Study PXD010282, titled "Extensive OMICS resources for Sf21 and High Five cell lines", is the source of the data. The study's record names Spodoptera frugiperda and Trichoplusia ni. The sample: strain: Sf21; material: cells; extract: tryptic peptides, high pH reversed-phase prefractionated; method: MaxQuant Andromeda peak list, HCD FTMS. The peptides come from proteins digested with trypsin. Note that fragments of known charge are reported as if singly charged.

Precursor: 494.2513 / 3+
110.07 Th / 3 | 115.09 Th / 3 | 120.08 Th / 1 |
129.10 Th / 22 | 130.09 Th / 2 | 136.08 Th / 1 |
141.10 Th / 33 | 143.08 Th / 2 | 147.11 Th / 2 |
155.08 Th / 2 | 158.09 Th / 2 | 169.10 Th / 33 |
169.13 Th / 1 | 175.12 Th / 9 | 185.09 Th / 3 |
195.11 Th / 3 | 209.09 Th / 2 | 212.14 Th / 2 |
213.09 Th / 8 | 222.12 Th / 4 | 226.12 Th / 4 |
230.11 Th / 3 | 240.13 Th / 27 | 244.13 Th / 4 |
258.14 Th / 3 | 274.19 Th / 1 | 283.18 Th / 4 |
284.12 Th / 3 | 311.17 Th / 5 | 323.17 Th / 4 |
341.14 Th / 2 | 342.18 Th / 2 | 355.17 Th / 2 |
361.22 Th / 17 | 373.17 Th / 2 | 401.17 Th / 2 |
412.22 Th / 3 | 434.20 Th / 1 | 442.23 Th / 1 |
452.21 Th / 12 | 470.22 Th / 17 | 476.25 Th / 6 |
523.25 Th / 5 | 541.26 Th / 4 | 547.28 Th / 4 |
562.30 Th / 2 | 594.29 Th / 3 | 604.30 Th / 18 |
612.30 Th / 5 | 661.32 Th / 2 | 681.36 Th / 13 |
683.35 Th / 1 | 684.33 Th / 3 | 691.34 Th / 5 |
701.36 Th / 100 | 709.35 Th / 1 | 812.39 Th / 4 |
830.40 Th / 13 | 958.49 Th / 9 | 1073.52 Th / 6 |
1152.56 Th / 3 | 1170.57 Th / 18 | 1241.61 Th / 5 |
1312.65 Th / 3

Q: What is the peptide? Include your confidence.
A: APAAPDKEPGADSVR
Estimated confidence: 99%
Next best: none found

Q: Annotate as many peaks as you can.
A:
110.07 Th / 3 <?> | 115.09 Th / 3 <internal-AA-CO> | 120.08 Th / 1 <?> |
129.10 Th / 22 <?> | 130.09 Th / 2 <?> | 136.08 Th / 1 <?> |
141.10 Th / 33 <a2> | 143.08 Th / 2 <internal-AA> | 147.11 Th / 2 <?> |
155.08 Th / 2 <internal-PG> | 158.09 Th / 2 <y1-NH3> | 169.10 Th / 33 <b2> |
169.13 Th / 1 <?> | 175.12 Th / 9 <y1> | 185.09 Th / 3 <internal-PD-CO> |
195.11 Th / 3 <?> | 209.09 Th / 2 <?> | 212.14 Th / 2 <a3> |
213.09 Th / 8 <internal-PD> | 222.12 Th / 4 <b3-H2O> | 226.12 Th / 4 <internal-PGA> |
230.11 Th / 3 <y4-NH3²⁺> | 240.13 Th / 27 <b3> | 244.13 Th / 4 <internal-DK> |
258.14 Th / 3 <internal-KE> | 274.19 Th / 1 <y2> | 283.18 Th / 4 <a4> |
284.12 Th / 3 <internal-APD> | 311.17 Th / 5 <b4> | 323.17 Th / 4 <?> |
341.14 Th / 2 <internal-PGAD> | 342.18 Th / 2 <?> | 355.17 Th / 2 <?> |
361.22 Th / 17 <y3> | 373.17 Th / 2 <internal-DKE> | 401.17 Th / 2 <?> |
412.22 Th / 3 <internal-APDK> | 434.20 Th / 1 <?> | 442.23 Th / 1 <?> |
452.21 Th / 12 <internal-PAAPD> | 470.22 Th / 17 <internal-PDKE> | 476.25 Th / 6 <y4> |
523.25 Th / 5 <b6> | 541.26 Th / 4 <?> | 547.28 Th / 4 <y5> |
562.30 Th / 2 <?> | 594.29 Th / 3 <?> | 604.30 Th / 18 <y6> |
612.30 Th / 5 <y12-H2O²⁺> | 661.32 Th / 2 <?> | 681.36 Th / 13 <?> |
683.35 Th / 1 <y7-H2O> | 684.33 Th / 3 <y7-NH3> | 691.34 Th / 5 <?> |
701.36 Th / 100 <y7> | 709.35 Th / 1 <?> | 812.39 Th / 4 <y8-H2O> |
830.40 Th / 13 <y8> | 958.49 Th / 9 <y9> | 1073.52 Th / 6 <y10> |
1152.56 Th / 3 <y11-H2O> | 1170.57 Th / 18 <y11> | 1241.61 Th / 5 <y12> |
1312.65 Th / 3 <y13>

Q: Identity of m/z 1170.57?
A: m/z: 1170.57 | Ion: y11 | Description: the last 11 residues (PDKEPGADSVR), charge 1+

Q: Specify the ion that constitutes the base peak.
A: Identity of m/z 701.36: y7 - the last 7 residues (PGADSVR), charge 1+.

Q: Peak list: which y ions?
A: y1, y2, y3, y4, y5, y6, y7, y8, y9, y10, y11, y12 and y13.

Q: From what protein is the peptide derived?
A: Charged multivesicular body protein 5 (Vps60, A0A1V0JHU4, Spodoptera frugiperda), residues 189 to 203 (shared; other genes: 2).